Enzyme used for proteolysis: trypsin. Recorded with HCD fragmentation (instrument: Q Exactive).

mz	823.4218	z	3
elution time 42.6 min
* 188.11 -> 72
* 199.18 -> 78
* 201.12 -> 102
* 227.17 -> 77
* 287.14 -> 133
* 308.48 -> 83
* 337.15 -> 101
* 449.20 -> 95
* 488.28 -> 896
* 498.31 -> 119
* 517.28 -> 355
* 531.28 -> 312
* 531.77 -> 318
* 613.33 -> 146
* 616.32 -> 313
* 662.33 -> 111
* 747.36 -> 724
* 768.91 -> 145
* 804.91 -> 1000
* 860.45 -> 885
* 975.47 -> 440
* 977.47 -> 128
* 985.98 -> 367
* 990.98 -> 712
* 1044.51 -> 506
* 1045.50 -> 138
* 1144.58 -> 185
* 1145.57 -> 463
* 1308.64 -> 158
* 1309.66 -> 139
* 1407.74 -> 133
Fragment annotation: a2 at 199.18, b2 at 227.17, y2-NH3 at 287.14, internal-EVYG at 449.20, y4 at 488.28, b4 at 498.31, b8^2+ at 531.28, b5 at 613.33, b10^2+ at 662.33, y7 at 747.36, b13^2+ at 804.91, y8 at 860.45, y9 at 975.47, y17-NH3^2+ at 977.47, y17^2+ at 985.98, b17^2+ at 990.98, b8-NH3 at 1044.51, y11 at 1145.57, y12 at 1308.64
Sequence: LLRDDRYEVYGLDIGSDAIER (confident)
Calculated monoisotopic mass: 2467.2343 Da; Mass error: +3.7 ppm; Explained intensity: 78%; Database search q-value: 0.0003